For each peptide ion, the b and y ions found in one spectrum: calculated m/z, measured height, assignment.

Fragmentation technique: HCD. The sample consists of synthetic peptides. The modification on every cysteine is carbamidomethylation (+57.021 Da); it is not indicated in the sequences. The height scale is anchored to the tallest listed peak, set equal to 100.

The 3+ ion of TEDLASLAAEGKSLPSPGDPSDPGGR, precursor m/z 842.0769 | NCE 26
175.119 : 1 (y1)
231.098 : 13 (b2)
232.140 : 1 (y2)
343.167 : 3 (y7^2+)
346.124 : 32 (b3)
386.215 : 100 (y4)
429.191 : 2 (y9^2+)
459.209 : 10 (b4)
477.717 : 40 (y10^2+)
501.242 : 2 (y5)
521.233 : 2 (y11^2+)
530.246 : 9 (b5)
569.760 : 21 (y12^2+)
588.274 : 1 (y6)
593.801 : 1 (b12^2+)
617.278 : 4 (b6)
626.302 : 2 (y13^2+)
637.317 : 2 (b13^2+)
685.326 : 63 (y7)
730.362 : 4 (b7)
733.865 : 2 (y15^2+)
762.376 : 10 (y16^2+)
800.353 : 3 (y8)
801.399 : 4 (b8)
826.897 : 6 (y17^2+)
857.375 : 5 (y9)
862.416 : 18 (y18^2+)
872.436 : 2 (b9)
897.935 : 25 (y19^2+)
954.428 : 18 (y10)
997.993 : 22 (y21^2+)
1001.479 : 3 (b10)
1033.511 : 15 (y22^2+)
1041.460 : 5 (y11)
1058.500 : 1 (b11)
1090.053 : 3 (y23^2+)
1138.512 : 43 (y12)
1147.567 : 8 (y24^2+)
1186.595 : 1 (b12)
1212.088 : 1 (y25^2+)
1251.596 : 3 (y13)
1273.627 : 5 (b13)
1338.628 : 8 (y14)
1386.711 : 11 (b14)
1523.745 : 2 (y16)
1570.796 : 3 (b16)

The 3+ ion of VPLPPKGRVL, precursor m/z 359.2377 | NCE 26
132.102 : 1 (y1)
197.128 : 1 (b2)
286.698 : 1 (y5^2+)
335.224 : 8 (y6^2+)
383.750 : 100 (y7^2+)
440.292 : 6 (y8^2+)
444.293 : 4 (y4)
488.819 : 14 (y9^2+)
572.388 : 2 (y5)
669.441 : 14 (y6)
766.493 : 17 (y7)
879.577 : 1 (y8)

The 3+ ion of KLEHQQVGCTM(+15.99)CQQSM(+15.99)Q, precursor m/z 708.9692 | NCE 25
147.076 : 88 (y1)
294.112 : 53 (y2)
318.677 : 2 (b5^2+)
371.229 : 4 (b3)
381.144 : 40 (y3)
382.706 : 20 (b6^2+)
432.240 : 58 (b7^2+)
460.751 : 11 (b8^2+)
508.288 : 8 (b4)
509.202 : 10 (y4)
540.766 : 28 (b9^2+)
591.290 : 13 (b10^2+)
636.346 : 6 (b5)
637.261 : 4 (y5)
664.808 : 31 (b11^2+)
744.823 : 18 (b12^2+)
764.405 : 7 (b6)
797.292 : 9 (y6)
808.853 : 50 (b13^2+)
863.473 : 15 (b7)
872.882 : 100 (b14^2+)
916.398 : 67 (b15^2+)
920.495 : 4 (b8)
989.916 : 97 (b16^2+)
998.903 : 2 (y16^2+)
1045.375 : 5 (y8)
1080.526 : 4 (b9)
1262.427 : 7 (y10)

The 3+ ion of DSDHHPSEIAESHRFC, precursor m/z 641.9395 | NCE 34
179.048 : 43 (y1)
203.066 : 6 (b2)
296.609 : 3 (b5^2+)
310.142 : 24 (y4^2+)
318.093 : 1 (b3)
326.117 : 12 (y2)
345.136 : 3 (b6^2+)
353.658 : 36 (y5^2+)
388.652 : 32 (b7^2+)
418.179 : 11 (y6^2+)
453.173 : 100 (b8^2+)
455.152 : 46 (b4)
482.218 : 30 (y3)
509.715 : 32 (b9^2+)
510.240 : 20 (y8^2+)
545.233 : 12 (b10^2+)
574.761 : 3 (y9^2+)
592.211 : 66 (b5)
609.755 : 5 (b11^2+)
618.277 : 6 (y10^2+)
619.277 : 35 (y4)
653.271 : 1 (b12^2+)
666.804 : 34 (y11^2+)
689.264 : 5 (b6)
706.309 : 66 (y5)
721.800 : 1 (b13^2+)
735.333 : 8 (y12^2+)
776.296 : 3 (b7)
799.851 : 2 (b14^2+)
803.863 : 1 (y13^2+)
835.352 : 50 (y6)
861.376 : 1 (y14^2+)
873.385 : 1 (b15^2+)
905.338 : 29 (b8)
906.389 : 62 (y7)
1018.422 : 5 (b9)
1019.473 : 10 (y8)
1089.460 : 3 (b10)
1148.515 : 3 (y9)
1235.547 : 1 (y10)

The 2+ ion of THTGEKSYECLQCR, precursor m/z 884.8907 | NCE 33
239.114 : 100 (b2)
340.162 : 22 (b3)
526.226 : 11 (b5)
654.321 : 10 (b6)
736.323 : 16 (y5)
765.837 : 43 (y12^2+)
834.367 : 21 (y13^2+)
865.365 : 14 (y6)
1028.429 : 17 (y7)
1115.461 : 51 (y8)
1243.556 : 34 (y9)
1429.620 : 53 (y11)
1530.667 : 61 (y12)

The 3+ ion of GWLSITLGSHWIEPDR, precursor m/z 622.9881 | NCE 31
175.119 : 26 (y1)
244.108 : 100 (b2)
357.192 : 9 (b3)
387.199 : 31 (y3)
444.224 : 4 (b4)
476.735 : 11 (y7^2+)
516.241 : 20 (y4)
520.251 : 4 (y8^2+)
548.762 : 15 (y9^2+)
605.304 : 24 (y10^2+)
629.325 : 25 (y5)
655.828 : 49 (y11^2+)
712.370 : 18 (y12^2+)
755.886 : 67 (y13^2+)
812.428 : 37 (y14^2+)
815.405 : 28 (y6)
828.461 : 2 (b8)
952.464 : 13 (y7)
1039.496 : 8 (y8)
1096.517 : 36 (y9)
1209.601 : 12 (y10)
1238.632 : 3 (b11)
1310.649 : 11 (y11)

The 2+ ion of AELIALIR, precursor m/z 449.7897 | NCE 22
175.119 : 5 (y1)
201.087 : 87 (b2)
288.203 : 8 (y2)
293.208 : 2 (y5^2+)
314.171 : 54 (b3)
349.750 : 20 (y6^2+)
401.287 : 18 (y3)
414.271 : 1 (y7^2+)
427.255 : 11 (b4)
472.324 : 100 (y4)
498.292 : 4 (b5)
585.408 : 75 (y5)
611.376 : 2 (b6)
698.492 : 91 (y6)
724.460 : 1 (b7)
827.535 : 2 (y7)

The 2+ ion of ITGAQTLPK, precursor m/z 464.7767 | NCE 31
147.113 : 10 (y1)
215.139 : 32 (b2)
244.166 : 56 (y2)
272.160 : 1 (b3)
343.198 : 3 (b4)
357.250 : 11 (y3)
408.235 : 8 (y8^2+)
458.297 : 10 (y4)
471.256 : 12 (b5)
572.304 : 11 (b6)
586.356 : 11 (y5)
657.393 : 9 (y6)
714.414 : 100 (y7)
815.462 : 92 (y8)

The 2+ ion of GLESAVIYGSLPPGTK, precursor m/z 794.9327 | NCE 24
147.113 : 1 (y1)
171.113 : 8 (b2)
300.155 : 6 (b3)
305.182 : 2 (y3)
387.187 : 5 (b4)
402.235 : 7 (y4)
458.225 : 16 (b5)
499.287 : 100 (y5)
557.293 : 33 (b6)
612.372 : 8 (y6)
670.377 : 22 (b7)
699.404 : 13 (y7)
756.425 : 49 (y8)
833.440 : 11 (b8)
890.462 : 6 (b9)
919.488 : 75 (y9)
977.494 : 7 (b10)
1032.572 : 66 (y10)
1090.578 : 5 (b11)
1131.641 : 36 (y11)
1187.631 : 2 (b12)
1202.678 : 7 (y12)
1289.710 : 8 (y13)
1418.753 : 1 (y14)

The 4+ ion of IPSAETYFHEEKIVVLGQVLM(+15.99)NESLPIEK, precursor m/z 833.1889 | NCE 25
147.113 : 21 (y1)
211.144 : 27 (b2)
276.155 : 11 (y2)
389.239 : 2 (y3)
486.292 : 100 (y4)
538.768 : 12 (y9^2+)
595.310 : 13 (y10^2+)
599.376 : 14 (y5)
681.358 : 33 (b18^3+)
686.408 : 28 (y6)
714.381 : 32 (b19^3+)
716.841 : 4 (b12^2+)
737.385 : 6 (y13^2+)
752.075 : 5 (b20^3+)
762.367 : 9 (b7)
793.927 : 5 (y14^2+)
801.087 : 7 (b21^3+)
815.451 : 25 (y7)
822.917 : 11 (b14^2+)
839.102 : 5 (b22^3+)
872.451 : 23 (b15^2+)
882.116 : 5 (b23^3+)
928.993 : 14 (b16^2+)
929.494 : 62 (y8)
957.504 : 14 (b17^2+)
1021.533 : 34 (b18^2+)
1040.537 : 6 (y27^3+)
1071.068 : 19 (b19^2+)
1076.529 : 44 (y9)
1078.106 : 5 (y19^2+)
1127.609 : 10 (b20^2+)
1189.613 : 31 (y10)
1201.127 : 6 (b21^2+)

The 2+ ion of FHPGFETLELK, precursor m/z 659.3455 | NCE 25
147.113 : 1 (y1)
260.197 : 3 (y2)
285.135 : 72 (b2)
382.187 : 1 (b3)
389.239 : 1 (y3)
502.324 : 1 (y4)
517.282 : 6 (y9^2+)
529.751 : 1 (b9^2+)
585.811 : 5 (y10^2+)
603.371 : 1 (y5)
732.414 : 1 (y6)
879.482 : 1 (y7)
929.452 : 1 (b8)
936.504 : 3 (y8)
1033.556 : 100 (y9)
1058.494 : 3 (b9)
1171.578 : 2 (b10)

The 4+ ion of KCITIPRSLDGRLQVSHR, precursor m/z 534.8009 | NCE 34
175.119 : 35 (y1)
289.133 : 4 (b2)
399.210 : 3 (y3)
476.775 : 67 (y8^2+)
478.771 : 3 (b8^2+)
498.278 : 3 (y4)
503.265 : 3 (b4)
504.289 : 2 (b13^3+)
507.618 : 5 (y13^3+)
534.289 : 41 (y9^2+)
535.313 : 99 (b9^2+)
545.313 : 3 (y14^3+)
578.996 : 19 (y15^3+)
592.826 : 4 (b10^2+)
616.349 : 3 (b5)
616.690 : 42 (y16^3+)
634.347 : 5 (y11^2+)
670.034 : 100 (y17^3+)
713.401 : 5 (b6)

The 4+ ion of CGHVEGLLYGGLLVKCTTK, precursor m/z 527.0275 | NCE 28
147.113 : 5 (y1)
248.160 : 3 (y2)
292.118 : 1 (b5^2+)
320.629 : 1 (b6^2+)
355.118 : 5 (b3)
377.171 : 4 (b7^2+)
413.897 : 10 (y11^3+)
433.713 : 2 (b8^2+)
451.592 : 3 (y12^3+)
454.187 : 3 (b4)
489.286 : 1 (y13^3+)
509.239 : 7 (y4)
510.300 : 6 (y9^2+)
538.810 : 58 (y10^2+)
583.229 : 3 (b5)
620.342 : 100 (y11^2+)
640.251 : 18 (b6)
676.884 : 30 (y12^2+)
736.402 : 8 (y6)
753.335 : 52 (b7)
761.937 : 4 (y14^2+)
849.486 : 7 (y7)
866.419 : 15 (b8)
1076.613 : 1 (y10)